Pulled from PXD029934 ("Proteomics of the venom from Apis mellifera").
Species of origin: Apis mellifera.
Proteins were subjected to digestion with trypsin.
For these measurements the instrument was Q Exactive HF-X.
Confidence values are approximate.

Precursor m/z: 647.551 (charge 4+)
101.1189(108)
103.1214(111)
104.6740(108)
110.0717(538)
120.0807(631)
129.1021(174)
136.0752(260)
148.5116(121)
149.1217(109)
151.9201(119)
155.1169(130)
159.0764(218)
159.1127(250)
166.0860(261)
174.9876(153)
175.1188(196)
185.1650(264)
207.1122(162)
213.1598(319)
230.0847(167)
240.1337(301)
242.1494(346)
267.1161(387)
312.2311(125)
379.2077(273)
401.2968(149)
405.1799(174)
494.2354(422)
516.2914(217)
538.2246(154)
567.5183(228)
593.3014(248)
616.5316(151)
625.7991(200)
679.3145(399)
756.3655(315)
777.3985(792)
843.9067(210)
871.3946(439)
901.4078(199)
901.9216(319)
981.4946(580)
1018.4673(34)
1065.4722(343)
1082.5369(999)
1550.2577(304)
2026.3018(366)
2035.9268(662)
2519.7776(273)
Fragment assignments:
  175.1188 y(1)
  379.2077 y(3)
  494.2354 y(4)
  593.3014 y(5)
  756.3655 y(6)
  871.3946 y(7)
  1065.4722 y(9)
  843.9067 y(15) 2+
  901.4078 y(16) 2+
  2035.9268 y(18)
  1018.4673 y(18) 2+
  679.3145 y(18) 3+
  159.0764 b(2)
  405.1799 b(4)
  240.1337 b(3)-H2O
  242.1494 int(AIG)
  110.0717 imm H
  120.0807 imm F
  136.0752 imm Y
Putative IDs: {"ASVM[Oxidation]FSFDNSHVAIGHDYVN[Deamidated]GFR": 0.99}
PTMs: oxidation on M4 and deamidation on N20
Elemental formula: C115H163N31O36S
Monoisotopic mass: 2586.1598 Da
Intensity explained: 44%
Measured neutral mass: 2586.175 Da
Residues whose order the peaks leave open: A1-S2, V3-M4, S6-F7, N9-I14, G15-H16, G21-F22